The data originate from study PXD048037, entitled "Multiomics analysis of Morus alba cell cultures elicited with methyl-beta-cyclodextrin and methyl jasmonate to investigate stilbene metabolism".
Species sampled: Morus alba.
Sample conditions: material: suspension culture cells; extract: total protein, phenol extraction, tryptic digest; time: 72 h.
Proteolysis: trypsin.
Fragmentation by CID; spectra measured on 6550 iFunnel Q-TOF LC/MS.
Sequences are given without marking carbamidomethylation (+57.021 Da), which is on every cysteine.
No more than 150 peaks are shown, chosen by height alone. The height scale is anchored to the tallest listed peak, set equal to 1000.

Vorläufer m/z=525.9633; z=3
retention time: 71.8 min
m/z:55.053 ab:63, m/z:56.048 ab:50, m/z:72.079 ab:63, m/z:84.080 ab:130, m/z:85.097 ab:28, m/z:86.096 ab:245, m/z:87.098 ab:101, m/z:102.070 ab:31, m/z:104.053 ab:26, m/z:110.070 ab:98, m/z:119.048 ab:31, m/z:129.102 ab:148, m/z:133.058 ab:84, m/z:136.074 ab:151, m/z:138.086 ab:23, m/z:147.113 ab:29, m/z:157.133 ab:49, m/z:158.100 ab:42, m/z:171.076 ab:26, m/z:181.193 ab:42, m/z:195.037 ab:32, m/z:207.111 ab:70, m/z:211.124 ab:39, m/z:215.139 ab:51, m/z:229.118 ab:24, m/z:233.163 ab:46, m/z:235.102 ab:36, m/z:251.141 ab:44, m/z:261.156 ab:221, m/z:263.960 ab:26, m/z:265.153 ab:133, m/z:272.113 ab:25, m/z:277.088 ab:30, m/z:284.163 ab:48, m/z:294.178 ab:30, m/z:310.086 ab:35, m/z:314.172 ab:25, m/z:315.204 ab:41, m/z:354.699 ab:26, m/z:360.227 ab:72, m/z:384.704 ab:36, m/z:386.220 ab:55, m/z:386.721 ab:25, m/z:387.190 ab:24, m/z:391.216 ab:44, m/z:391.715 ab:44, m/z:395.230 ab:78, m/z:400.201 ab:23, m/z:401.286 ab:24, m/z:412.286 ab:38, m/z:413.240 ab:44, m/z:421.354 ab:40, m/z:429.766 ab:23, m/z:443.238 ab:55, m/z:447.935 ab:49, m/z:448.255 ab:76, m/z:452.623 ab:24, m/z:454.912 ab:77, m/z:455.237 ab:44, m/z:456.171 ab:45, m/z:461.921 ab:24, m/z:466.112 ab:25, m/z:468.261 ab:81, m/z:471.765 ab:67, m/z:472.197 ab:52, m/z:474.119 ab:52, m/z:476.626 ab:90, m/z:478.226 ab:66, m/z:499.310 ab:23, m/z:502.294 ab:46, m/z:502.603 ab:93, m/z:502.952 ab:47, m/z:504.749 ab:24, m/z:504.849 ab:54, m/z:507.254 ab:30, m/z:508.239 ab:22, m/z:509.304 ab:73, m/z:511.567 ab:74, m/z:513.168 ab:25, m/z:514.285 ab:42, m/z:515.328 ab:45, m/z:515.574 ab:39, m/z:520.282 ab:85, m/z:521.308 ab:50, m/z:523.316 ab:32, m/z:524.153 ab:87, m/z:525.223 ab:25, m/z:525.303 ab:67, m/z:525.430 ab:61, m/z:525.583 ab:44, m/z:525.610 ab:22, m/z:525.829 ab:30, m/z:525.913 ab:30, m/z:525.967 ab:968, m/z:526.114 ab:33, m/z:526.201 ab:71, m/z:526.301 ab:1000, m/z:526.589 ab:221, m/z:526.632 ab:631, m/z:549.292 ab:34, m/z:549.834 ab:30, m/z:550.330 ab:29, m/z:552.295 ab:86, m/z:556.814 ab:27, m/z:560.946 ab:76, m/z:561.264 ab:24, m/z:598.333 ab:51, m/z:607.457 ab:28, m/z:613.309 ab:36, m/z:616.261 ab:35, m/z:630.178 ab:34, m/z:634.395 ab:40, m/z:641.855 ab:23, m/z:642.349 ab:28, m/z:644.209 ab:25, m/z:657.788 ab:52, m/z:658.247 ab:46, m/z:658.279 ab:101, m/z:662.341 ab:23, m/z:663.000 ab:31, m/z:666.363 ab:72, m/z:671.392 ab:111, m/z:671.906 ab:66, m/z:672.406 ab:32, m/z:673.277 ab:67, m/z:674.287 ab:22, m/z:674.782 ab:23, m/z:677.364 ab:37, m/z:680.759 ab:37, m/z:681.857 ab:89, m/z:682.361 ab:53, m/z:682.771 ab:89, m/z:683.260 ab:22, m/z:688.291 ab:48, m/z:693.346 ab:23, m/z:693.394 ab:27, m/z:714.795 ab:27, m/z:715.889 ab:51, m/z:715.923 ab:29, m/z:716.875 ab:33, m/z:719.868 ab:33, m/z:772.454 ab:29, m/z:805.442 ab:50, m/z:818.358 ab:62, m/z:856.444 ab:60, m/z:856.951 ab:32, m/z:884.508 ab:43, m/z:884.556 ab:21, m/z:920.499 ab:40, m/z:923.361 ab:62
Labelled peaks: 147.113 -> y1 +K | 294.178 -> y2 +F | 521.308 -> y5 +GGL | 261.156 -> y5 2+ | 634.395 -> y6 +L | 386.220 -> y7 2+ +H | 499.310 -> y9 2+ +LL | 549.834 -> y10 2+ +T | 671.392 -> y12 2+ +KD | 447.935 -> y12 3+ | 235.102 -> b2 +AY | 478.226 -> b4 +KD | 805.442 -> b7 +TLL | 471.765 -> b8 2+ +H | 556.814 -> b10 2+ +LG | 641.855 -> b12 2+ +GL | 129.102 -> y1-H2O | 598.333 -> y11-H2O 2+ | 561.264 -> b5-H2O | 207.111 -> a2 | 520.282 -> p-NH3 3+ | 525.967 -> p 3+ | 508.239 -> internal YKDT | 84.080 -> immonium K-NH3 | 86.096 -> immonium L/I | 110.070 -> immonium H | 136.074 -> immonium Y | 386.721 -> y7 2+ isotope | 526.301 -> p 3+ isotope | 526.632 -> p 3+ 2nd isotope
Putative IDs:
1) AYKDTLLHLGGLFK - probable, 90%
Modifications: none; Molecular formula: C75H118N18O19; Precursor error: -8.9 ppm; Cleavages seen: 9 of 13; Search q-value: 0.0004; Protein: phosphoenolpyruvate carboxykinase (ATP) (L484_025529, W9RZL3); Neutral mass: 1574.868 Da